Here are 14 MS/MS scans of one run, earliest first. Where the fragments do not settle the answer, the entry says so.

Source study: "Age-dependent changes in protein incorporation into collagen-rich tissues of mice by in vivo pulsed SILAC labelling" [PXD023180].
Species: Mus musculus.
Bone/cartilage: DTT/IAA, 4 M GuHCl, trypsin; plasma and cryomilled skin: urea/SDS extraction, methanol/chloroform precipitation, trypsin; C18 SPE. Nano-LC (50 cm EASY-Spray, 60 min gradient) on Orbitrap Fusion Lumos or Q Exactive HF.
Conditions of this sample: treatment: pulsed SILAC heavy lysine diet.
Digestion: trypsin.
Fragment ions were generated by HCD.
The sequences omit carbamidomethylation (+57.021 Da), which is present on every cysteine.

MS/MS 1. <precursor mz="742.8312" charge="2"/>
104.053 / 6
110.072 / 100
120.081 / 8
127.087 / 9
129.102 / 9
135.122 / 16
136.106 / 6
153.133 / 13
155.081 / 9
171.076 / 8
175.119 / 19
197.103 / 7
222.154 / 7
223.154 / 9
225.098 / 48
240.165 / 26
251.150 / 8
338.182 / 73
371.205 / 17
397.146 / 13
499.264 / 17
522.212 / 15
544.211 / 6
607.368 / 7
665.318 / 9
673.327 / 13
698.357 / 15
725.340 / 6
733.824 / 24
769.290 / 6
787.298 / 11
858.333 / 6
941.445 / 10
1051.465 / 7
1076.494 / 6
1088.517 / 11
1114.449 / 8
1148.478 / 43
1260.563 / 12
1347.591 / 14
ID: HSGDFGADAQGAMSK[+6.0201], probability 0.99
Peak annotations: y1 = 153.133; y2 = 240.165; y3 = 371.205; y5 = 499.264; y7 = 698.357; y10 = 941.445; y11 = 1088.517; y13 = 1260.563; y14 = 1347.591; b2 = 225.098; b4 = 397.146; b5 = 544.211; b8 = 787.298; b9 = 858.333; b11++ = 522.212; b12 = 1114.449; y1-H2O = 135.122; y1-NH3 = 136.106; y2-H2O = 222.154; b8-H2O = 769.290; a2 = 197.103; p-H2O++ = 733.824; imm. M = 104.053; imm. H = 110.072; imm. F = 120.081

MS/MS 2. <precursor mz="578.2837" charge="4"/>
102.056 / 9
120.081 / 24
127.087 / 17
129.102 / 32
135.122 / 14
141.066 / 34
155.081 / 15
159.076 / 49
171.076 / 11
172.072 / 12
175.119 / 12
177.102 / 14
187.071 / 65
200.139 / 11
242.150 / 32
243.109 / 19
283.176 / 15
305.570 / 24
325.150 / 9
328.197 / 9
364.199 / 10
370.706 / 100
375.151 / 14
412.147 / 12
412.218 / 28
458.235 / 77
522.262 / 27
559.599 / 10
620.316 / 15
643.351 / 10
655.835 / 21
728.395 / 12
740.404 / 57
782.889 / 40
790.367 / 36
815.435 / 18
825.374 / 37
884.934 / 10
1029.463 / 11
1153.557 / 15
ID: GEAGNIGFP[+15.9949]GP[+15.9949]KGPSGDPGKPGER, probability 0.35
Peak annotations: y1 = 175.119; y4 = 458.235; y6 = 643.351; y7 = 740.404; y7++ = 370.706; y12 = 1153.557; y16++ = 782.889; y16+++ = 522.262; y18++ = 884.934; b2 = 187.071; b11 = 1029.463; b5-NH3 = 412.147; b18-H2O++ = 825.374; a2 = 159.076; internal GP-CO = 127.087; internal GP = 155.081; internal P[+15.9949]G = 171.076; internal GN = 172.072; internal P[+15.9949]K = 242.150; internal AGN = 243.109; internal KGP = 283.176; internal P[+15.9949]GP[+15.9949]K = 412.218; imm. E = 102.056; imm. F = 120.081

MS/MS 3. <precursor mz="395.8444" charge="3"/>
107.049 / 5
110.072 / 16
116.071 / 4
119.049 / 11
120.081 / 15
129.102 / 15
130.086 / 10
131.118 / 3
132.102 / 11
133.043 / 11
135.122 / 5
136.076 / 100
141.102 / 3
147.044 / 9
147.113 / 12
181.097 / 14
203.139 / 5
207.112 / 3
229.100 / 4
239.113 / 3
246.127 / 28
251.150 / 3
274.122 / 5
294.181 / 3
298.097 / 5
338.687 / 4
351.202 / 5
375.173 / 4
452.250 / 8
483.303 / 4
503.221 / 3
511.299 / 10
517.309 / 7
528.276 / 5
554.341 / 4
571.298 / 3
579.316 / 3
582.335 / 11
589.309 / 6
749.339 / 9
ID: YCLCHTGFK, probability 0.99
Peak annotations: y1 = 147.113; y2 = 294.181; y3 = 351.202; y4 = 452.250; y5 = 589.309; y6 = 749.339; y6++ = 375.173; y1-H2O = 129.102; y1-NH3 = 130.086; y5-H2O = 571.298; y8-NH3++ = 503.221; internal HT = 239.113; internal CL-CO = 246.127; internal CL = 274.122; internal CH = 298.097; imm. H = 110.072; imm. F = 120.081; imm. C(cam) = 133.043; imm. Y = 136.076

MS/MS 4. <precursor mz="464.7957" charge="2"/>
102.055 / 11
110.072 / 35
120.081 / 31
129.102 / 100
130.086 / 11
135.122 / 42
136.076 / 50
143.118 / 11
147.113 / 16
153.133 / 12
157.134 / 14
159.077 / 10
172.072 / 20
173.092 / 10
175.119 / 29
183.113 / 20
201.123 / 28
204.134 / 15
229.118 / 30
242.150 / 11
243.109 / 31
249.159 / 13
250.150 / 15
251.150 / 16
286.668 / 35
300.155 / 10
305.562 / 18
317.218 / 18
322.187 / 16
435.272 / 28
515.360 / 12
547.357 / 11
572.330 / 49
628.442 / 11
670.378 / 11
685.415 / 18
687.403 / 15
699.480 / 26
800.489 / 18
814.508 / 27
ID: KLQIELGK, probability 0.90
Peak annotations: y1 = 147.113; y2 = 204.134; y3 = 317.218; y6 = 687.403; y7 = 800.489; y1-H2O = 129.102; y1-NH3 = 130.086; y6-NH3 = 670.378; imm. E = 102.055

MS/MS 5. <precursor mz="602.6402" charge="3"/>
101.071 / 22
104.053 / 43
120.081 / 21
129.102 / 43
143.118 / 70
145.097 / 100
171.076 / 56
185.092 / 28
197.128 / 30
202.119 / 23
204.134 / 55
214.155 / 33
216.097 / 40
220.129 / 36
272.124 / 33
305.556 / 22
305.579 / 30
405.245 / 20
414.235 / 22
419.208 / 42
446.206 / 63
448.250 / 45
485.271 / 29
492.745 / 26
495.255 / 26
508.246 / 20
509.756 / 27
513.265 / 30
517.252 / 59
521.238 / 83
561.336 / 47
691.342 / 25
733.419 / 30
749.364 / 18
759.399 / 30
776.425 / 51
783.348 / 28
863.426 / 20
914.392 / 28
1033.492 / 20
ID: QLDEKDAMVSQLSR[+0.9840]GK, probability 0.40
Peak annotations: y2 = 204.134; y4 = 448.250; y5 = 561.336; y7 = 776.425; y1-H2O = 129.102; y7-NH3 = 759.399; y9-NH3++ = 495.255; b7-NH3 = 783.348; b8-NH3 = 914.392; a1 = 101.071; a2 = 214.155; internal KDAM = 446.206; imm. M = 104.053

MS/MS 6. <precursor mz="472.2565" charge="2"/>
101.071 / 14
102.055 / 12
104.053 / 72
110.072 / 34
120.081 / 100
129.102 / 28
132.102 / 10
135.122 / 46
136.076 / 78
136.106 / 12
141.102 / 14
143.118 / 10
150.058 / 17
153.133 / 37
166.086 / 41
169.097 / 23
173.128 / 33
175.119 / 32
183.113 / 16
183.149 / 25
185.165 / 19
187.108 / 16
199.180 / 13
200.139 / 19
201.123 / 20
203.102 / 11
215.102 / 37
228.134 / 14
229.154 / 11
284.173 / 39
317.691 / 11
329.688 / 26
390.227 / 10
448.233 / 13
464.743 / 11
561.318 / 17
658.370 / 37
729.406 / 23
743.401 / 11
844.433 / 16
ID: VDAPLCLR, probability 0.99
Peak annotations: y1 = 175.119; y3 = 448.233; y4 = 561.318; y5 = 658.370; y5++ = 329.688; y6 = 729.406; y7 = 844.433; b2 = 215.102; a2 = 187.108

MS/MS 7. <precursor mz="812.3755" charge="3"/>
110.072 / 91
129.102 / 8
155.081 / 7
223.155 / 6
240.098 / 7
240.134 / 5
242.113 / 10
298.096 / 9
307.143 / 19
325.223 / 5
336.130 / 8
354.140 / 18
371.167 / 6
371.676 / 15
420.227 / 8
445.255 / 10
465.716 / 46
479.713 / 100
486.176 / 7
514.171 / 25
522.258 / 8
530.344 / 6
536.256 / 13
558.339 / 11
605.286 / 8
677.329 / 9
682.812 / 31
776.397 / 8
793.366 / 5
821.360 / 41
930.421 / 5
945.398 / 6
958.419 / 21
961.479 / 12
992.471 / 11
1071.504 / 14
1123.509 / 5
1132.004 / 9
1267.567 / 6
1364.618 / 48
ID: SEHCPPLHIPGSMSEVQELCK, probability 0.99
Peak annotations: y2 = 307.143; y3 = 420.227; y5 = 677.329; y6 = 776.397; y8 = 992.471; y9 = 1123.509; y11 = 1267.567; y12 = 1364.618; y12++ = 682.812; y17++ = 961.479; b3 = 354.140; b4 = 514.171; b7 = 821.360; b8 = 958.419; b8++ = 479.713; b9 = 1071.504; b9++ = 536.256; y1-H2O = 129.102; b3-H2O = 336.130; a4 = 486.176; a7 = 793.366; a8 = 930.421; internal PG = 155.081; internal PGS = 242.113; internal HC = 298.096; internal PPLH = 445.255; internal PPLHI = 558.339; imm. H = 110.072

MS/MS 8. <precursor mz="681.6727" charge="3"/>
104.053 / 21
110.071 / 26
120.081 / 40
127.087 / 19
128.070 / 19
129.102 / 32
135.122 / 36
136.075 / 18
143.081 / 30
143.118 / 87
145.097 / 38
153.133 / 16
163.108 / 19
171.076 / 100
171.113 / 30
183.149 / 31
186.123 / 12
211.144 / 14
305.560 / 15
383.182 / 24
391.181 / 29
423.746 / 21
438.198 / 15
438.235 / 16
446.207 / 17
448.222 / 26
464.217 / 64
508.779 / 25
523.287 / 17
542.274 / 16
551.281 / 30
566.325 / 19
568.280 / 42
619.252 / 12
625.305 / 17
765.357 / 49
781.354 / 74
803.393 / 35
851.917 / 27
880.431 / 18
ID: GLP[+15.9949]GPP[+15.9949]GIKGPAGMP[+15.9949]GFP[+15.9949]GM[+15.9949]K, probability 0.25
Peak annotations: y4 = 464.217; y7 = 781.354; y7++ = 391.181; y16++ = 803.393; y17++ = 851.917; y18++ = 880.431; b2 = 171.113; b5 = 438.235; b6 = 551.281; y1-H2O = 129.102; y4-H2O = 446.207; a2 = 143.118; a6 = 523.287; internal P[+15.9949]GPP[+15.9949]G = 438.198; internal PP[+15.9949]GIKG = 566.325; imm. M = 104.053; imm. F = 120.081

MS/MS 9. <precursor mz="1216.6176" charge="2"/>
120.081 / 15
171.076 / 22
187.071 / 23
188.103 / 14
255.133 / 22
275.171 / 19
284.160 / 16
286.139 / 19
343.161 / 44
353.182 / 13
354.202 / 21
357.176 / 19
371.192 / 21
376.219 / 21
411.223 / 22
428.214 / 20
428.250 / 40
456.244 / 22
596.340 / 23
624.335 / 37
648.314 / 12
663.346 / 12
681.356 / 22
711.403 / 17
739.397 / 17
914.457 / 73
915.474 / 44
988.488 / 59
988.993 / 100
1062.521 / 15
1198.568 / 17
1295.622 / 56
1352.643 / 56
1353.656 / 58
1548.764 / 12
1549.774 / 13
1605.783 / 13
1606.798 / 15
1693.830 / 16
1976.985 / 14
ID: GEVGLP[+15.9949]GLSGPVGPP[+15.9949]GNPGTNGLTGAK, probability 0.35
Peak annotations: y3 = 275.171; y4 = 376.219; y10 = 915.474; y15 = 1353.656; y17 = 1549.774; y18 = 1606.798; y19 = 1693.830; y22 = 1976.985; y22++ = 988.993; b2 = 187.071; b3 = 286.139; b4 = 343.161; b5 = 456.244; b8 = 739.397; a5 = 428.250; a8 = 711.403; internal GLP[+15.9949] = 284.160; internal P[+15.9949]GLS = 371.192; internal P[+15.9949]GLSG = 428.214

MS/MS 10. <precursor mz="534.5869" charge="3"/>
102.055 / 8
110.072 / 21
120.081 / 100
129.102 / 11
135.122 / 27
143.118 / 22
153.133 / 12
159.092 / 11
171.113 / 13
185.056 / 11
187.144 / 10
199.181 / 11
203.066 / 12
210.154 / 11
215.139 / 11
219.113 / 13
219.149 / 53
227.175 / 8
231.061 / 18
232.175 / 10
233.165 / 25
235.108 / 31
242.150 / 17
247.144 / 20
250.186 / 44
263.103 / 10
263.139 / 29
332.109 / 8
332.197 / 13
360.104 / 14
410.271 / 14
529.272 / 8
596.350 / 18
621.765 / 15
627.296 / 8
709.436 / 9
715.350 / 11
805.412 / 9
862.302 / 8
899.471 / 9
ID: VFITDDFHDMMPK[+6.0201], probability 0.85
Peak annotations: y1 = 153.133; y2 = 250.186; y5 = 627.296; y10++ = 621.765; b2 = 247.144; y1-H2O = 135.122; y2-H2O = 232.175; a2 = 219.149; internal TDD = 332.109; imm. H = 110.072; imm. F = 120.081

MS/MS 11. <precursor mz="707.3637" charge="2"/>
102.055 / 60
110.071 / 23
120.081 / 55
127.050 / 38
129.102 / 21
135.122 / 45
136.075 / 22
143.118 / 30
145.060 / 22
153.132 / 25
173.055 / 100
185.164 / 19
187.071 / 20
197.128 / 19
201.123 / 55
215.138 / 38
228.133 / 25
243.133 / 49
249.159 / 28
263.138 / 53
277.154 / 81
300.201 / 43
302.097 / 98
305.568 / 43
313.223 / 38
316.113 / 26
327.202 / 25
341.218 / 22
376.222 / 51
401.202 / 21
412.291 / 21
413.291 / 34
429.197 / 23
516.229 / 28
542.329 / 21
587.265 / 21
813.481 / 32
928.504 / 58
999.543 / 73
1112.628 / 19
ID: GDELADSALEIFK[+6.0201], probability 0.99
Peak annotations: y1 = 153.132; y2 = 300.201; y4 = 542.329; y7 = 813.481; y8 = 928.504; y9 = 999.543; y10 = 1112.628; b2 = 173.055; b3 = 302.097; y1-H2O = 135.122; a2 = 145.060; internal SALE = 401.202; internal DELA = 429.197; imm. E = 102.055; imm. F = 120.081

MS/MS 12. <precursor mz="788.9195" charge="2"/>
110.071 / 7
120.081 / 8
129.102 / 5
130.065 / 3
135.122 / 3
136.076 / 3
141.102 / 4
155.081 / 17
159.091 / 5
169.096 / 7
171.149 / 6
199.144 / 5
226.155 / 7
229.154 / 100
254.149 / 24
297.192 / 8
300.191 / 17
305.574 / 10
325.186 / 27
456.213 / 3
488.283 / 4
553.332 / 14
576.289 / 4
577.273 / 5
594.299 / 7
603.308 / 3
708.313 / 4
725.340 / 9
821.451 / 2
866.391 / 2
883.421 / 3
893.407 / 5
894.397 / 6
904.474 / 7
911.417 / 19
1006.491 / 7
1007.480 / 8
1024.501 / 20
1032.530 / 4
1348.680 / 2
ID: QGHSLAMWIPGVAPL, probability 0.90
Peak annotations: y2 = 229.154; y3 = 300.191; y6 = 553.332; b6 = 594.299; b7 = 725.340; b8 = 911.417; b8++ = 456.213; b9 = 1024.501; b13 = 1348.680; b6-H2O = 576.289; b6-NH3 = 577.273; b7-NH3 = 708.313; b8-H2O = 893.407; b8-NH3 = 894.397; b9-H2O = 1006.491; b9-NH3 = 1007.480; a8 = 883.421; internal AP-CO = 141.102; internal PG = 155.081; internal AP = 169.096; internal PGV = 254.149; internal PGVA = 325.186; imm. H = 110.071; imm. W = 159.091

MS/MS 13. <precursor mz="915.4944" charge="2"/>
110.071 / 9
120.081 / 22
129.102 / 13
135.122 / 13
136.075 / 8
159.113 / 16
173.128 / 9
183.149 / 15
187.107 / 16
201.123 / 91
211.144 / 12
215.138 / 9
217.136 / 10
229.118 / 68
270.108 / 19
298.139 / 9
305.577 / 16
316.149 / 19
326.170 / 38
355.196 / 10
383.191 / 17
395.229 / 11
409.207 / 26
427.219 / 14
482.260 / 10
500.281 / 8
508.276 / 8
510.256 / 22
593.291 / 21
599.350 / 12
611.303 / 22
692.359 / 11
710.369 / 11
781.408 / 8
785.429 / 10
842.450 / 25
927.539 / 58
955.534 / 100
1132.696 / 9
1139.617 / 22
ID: RITEVWGIPSPIDTVF, probability 0.85
Peak annotations: b4 = 500.281; b5 = 599.350; b6 = 785.429; b7 = 842.450; b8 = 955.534; b10 = 1139.617; a8 = 927.539; internal DTV-H2O = 298.139; internal DTV = 316.149; internal PID = 326.170; internal GIPS = 355.196; internal IPSP = 395.229; internal PIDT = 427.219; internal PSPID = 510.256; internal PSPIDT = 611.303; imm. F = 120.081

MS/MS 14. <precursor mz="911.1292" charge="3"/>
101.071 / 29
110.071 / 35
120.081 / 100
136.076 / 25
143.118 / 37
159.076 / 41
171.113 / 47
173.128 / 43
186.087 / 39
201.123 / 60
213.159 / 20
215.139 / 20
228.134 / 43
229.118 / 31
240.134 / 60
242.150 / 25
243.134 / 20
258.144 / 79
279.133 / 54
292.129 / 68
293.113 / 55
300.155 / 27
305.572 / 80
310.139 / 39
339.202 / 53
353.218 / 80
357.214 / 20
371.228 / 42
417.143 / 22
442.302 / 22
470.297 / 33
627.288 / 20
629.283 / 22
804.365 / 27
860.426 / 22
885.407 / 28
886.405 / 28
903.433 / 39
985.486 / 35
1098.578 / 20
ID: GLSLVGGESANIGQALDFVVENHFTR[+0.9840], probability 0.40
Peak annotations: y6 = 804.365; y7 = 903.433; b2 = 171.113; b3 = 258.144; b4 = 371.228; b5 = 470.297; b11 = 985.486; b12 = 1098.578; y1-NH3 = 159.076; y7-NH3 = 886.405; b3-H2O = 240.134; b4-H2O = 353.218; a2 = 143.118; a5 = 442.302; internal LS-CO = 173.128; internal AN = 186.087; internal LS = 201.123; internal LV = 213.159; internal NI = 228.134; internal LD = 229.118; internal ALD = 300.155; internal SLVG = 357.214; imm. Q = 101.071; imm. H = 110.071; imm. F = 120.081